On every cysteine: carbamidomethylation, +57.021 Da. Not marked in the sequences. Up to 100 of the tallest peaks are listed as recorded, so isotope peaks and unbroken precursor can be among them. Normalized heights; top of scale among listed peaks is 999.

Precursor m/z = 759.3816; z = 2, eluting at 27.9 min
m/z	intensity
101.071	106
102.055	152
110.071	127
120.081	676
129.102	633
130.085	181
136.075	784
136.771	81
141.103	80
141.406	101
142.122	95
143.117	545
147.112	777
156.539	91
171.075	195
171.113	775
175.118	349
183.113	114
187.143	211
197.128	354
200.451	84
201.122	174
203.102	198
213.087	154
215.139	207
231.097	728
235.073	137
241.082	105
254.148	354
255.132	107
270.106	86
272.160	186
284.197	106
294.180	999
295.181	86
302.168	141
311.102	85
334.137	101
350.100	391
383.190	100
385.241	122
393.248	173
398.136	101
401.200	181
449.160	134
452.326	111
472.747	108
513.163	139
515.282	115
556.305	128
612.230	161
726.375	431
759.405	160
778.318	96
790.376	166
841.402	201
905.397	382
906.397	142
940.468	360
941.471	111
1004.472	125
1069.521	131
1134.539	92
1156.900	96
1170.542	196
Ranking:
- LGLTEVDSM[Oxidation]YVFK (0.99)
Precursor mass error: +0.2 ppm | Intensity explained: 77% | Cleavages seen: 10 of 12 | Protein match: Calsequestrin-1 (CASQ1, P31415) | Location: 121-133 | Species: Homo sapiens
Fragment ions: 102.06 = imm. E, 120.08 = imm. F, 129.10 = y1-H2O, 130.09 = y1-NH3, 136.08 = imm. Y, 143.12 = a2, 147.11 = y1, 171.11 = b2, 187.14 = internal-LT-CO, 197.13 = internal-LT-H2O, 203.10 = internal-TE-CO, 213.09 = internal-TE-H2O, 215.14 = internal-LT, 231.10 = internal-TE, 235.07 = internal-SM[Oxidation], 254.15 = internal-GLT-H2O, 272.16 = internal-GLT, 284.20 = b3, 294.18 = y2, 295.18 = y2 M+1, 311.10 = internal-M[Oxidation]Y, 350.10 = internal-DSM[Oxidation], 385.24 = b4, 393.25 = y3, 398.14 = internal-SM[Oxidation]Y, 401.20 = internal-GLTE, 513.16 = internal-DSM[Oxidation]Y, 556.31 = y4, 726.38 = y6-CH4SO, 790.38 = y6, 841.40 = y7-CH4SO, 905.40 = y7, 906.40 = y7 M+1, 940.47 = y8-CH4SO, 941.47 = y8-CH4SO M+1, 1004.47 = y8, 1069.52 = y9-CH4SO

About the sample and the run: This one is from Homo sapiens. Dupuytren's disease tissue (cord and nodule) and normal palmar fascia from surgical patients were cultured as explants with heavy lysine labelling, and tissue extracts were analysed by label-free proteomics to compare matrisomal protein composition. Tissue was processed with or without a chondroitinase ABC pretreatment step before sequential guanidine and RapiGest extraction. The digesting enzyme was trypsin. Which instrument? Q Exactive.